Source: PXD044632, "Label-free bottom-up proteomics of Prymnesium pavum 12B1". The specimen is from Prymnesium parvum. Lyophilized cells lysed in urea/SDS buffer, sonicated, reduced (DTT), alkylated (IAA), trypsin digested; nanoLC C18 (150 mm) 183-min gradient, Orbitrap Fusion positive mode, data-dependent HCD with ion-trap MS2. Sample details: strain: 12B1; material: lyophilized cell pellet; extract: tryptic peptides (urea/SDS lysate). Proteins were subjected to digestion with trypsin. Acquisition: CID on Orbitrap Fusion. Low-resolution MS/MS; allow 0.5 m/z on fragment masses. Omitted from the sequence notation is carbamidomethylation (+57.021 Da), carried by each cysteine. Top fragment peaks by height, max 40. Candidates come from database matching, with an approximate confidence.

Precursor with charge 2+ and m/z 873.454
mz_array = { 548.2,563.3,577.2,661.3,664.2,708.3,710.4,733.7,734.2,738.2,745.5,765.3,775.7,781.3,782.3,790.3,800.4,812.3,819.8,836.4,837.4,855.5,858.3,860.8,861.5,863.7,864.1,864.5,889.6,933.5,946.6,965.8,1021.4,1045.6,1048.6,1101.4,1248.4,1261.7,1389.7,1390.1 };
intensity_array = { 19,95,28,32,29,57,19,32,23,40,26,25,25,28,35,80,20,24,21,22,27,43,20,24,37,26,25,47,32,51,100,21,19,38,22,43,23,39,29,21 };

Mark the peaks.
548.2 y5; 661.3 y6; 790.3 y7; 889.6 y8; 946.6 y9; 1045.6 y10; 1261.7 y12; 1389.7 y13; 800.4 b8; 864.5 p-H2O^2

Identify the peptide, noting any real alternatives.
* VGTVQDTVGVELCGALK, very strong, 99%